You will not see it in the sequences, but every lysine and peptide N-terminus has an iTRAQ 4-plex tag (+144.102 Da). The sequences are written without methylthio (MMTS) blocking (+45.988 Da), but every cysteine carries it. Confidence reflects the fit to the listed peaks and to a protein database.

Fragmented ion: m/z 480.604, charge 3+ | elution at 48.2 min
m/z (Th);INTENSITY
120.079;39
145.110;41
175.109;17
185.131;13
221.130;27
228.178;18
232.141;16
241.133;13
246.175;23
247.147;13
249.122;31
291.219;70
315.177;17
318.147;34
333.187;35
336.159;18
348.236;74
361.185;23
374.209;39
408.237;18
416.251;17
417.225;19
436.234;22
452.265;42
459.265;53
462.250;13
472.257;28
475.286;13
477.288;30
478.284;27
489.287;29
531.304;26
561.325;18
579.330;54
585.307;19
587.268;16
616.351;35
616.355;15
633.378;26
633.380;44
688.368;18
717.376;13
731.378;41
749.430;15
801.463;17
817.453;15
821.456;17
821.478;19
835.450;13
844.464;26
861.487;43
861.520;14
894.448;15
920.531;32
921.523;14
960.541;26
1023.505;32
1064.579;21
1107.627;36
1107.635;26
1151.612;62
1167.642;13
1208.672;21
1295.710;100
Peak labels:
mz,ion
291.219,y1+ +K
348.236,y2+ +G
477.288,y3+ +E
633.380,y4+ +R
861.487,y6+ +ID
960.541,y7+ +V
1107.627,y8+ +F
1208.672,y9+ +T
232.141,b1+ +S
333.187,b2+ +T
579.330,b4+ +FV
459.265,y3-H2O+
616.355,y4-NH3+
731.378,y5-NH3+
844.464,y6-NH3+
315.177,b2-H2O+
462.250,b3-H2O+
561.325,b4-H2O+
452.265,a3+
221.130,internal-TF-CO
249.122,internal-TF
120.079,immonium F
145.110,tag ion
Peptide call: STFVIDREGK (prob. 0.99)
Theoretical neutral mass: 1438.8024 Da
Cleavages seen: 8 of 9
Observed mass: 1438.790 Da
Order taken from the database: I5-D6

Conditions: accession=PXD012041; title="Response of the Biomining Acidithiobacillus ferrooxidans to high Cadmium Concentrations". Sample origin: Acidithiobacillus ferrooxidans ATCC 53993. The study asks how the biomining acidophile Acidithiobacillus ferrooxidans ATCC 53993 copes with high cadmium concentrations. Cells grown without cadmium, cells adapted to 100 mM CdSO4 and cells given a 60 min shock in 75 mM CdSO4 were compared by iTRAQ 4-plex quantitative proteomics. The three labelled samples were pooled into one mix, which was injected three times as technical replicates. The digest was prepared with trypsin. Tandem mass spectra were obtained on TripleTOF 5600.